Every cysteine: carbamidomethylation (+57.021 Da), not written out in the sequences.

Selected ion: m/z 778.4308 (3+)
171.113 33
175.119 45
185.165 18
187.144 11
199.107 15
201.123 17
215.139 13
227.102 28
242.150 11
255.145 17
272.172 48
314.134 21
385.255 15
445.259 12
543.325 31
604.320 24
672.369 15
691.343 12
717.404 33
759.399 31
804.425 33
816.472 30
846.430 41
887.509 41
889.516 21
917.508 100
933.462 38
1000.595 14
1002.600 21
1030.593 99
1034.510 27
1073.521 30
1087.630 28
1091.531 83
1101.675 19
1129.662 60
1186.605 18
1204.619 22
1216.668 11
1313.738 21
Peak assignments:
- y1, 175.119
- y2, 272.172
- y3, 385.255
- y5, 543.325
- y6, 672.369
- y7, 759.399
- y8, 846.430
- y9, 933.462
- y10, 1034.510
- y11, 1091.531
- y12, 1204.619
- b5, 691.343
- b6, 804.425
- b7, 917.508
- b8, 1030.593
- b9, 1129.662
- y2-NH3, 255.145
- y11-H2O, 1073.521
- y12-H2O, 1186.605
- a7, 889.516
- a8, 1002.600
- internal-LG, 171.113
Putative peptide: YIREELLIVLGTSSSESALPR, probability 99%
Error: +2.9 ppm
Share of listed intensity explained: 70%
Backbone bonds with an ion: 15 of 20
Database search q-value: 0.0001
Protein: Aerobic C4-dicarboxylate transport protein (dctA, Q8X5M2)
Precursor neutral mass: 2332.271 Da

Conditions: The sample was prepared from Escherichia coli. Cleavage enzyme: trypsin. Note that the data were acquired on Q Exactive with HCD fragmentation.